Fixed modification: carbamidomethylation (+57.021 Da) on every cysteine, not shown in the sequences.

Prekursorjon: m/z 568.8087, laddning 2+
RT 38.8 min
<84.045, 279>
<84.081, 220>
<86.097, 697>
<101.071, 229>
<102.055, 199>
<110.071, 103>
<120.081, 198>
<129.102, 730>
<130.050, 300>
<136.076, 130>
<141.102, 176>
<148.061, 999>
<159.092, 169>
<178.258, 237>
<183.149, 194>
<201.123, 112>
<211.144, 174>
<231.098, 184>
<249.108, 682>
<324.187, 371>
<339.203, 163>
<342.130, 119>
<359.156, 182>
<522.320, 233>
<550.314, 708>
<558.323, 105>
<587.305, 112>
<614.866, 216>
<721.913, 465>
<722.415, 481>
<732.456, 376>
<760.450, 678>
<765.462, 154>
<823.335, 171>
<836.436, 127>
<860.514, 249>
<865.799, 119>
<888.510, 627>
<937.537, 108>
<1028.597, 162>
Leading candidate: FRFVPIQTE, probability 0.99
Mods: none
Molecular formula: C54H81N13O14
Calculated monoisotopic mass: 1135.6026 Da
Intensity explained: 66%
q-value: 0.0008
Neutral mass: 1135.603 Da
Residues whose order the peaks leave open: F1-V4
Ion assignments:
y1: 148.06
y2: 249.11
y5: 587.31
b4: 550.31
b5(2+): 324.19
b6: 760.45
b7: 888.51
y1-H2O: 130.05
y2-H2O: 231.10
y3-H2O: 359.16
a4: 522.32
a6: 732.46
a7: 860.51
int. PI-CO: 183.15
int. PI: 211.14
int. PIQ: 339.20
imm(E-H2O): 84.05
imm(L/I): 86.10
imm(Q): 101.07
imm(E): 102.06
imm(F): 120.08

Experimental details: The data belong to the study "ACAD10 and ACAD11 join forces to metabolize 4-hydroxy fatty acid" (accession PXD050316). The analysed material came from Homo sapiens. Protein digestion was performed with Glu-C. The mass spectrometer used was Orbitrap Fusion Lumos, with HCD as the fragmentation method.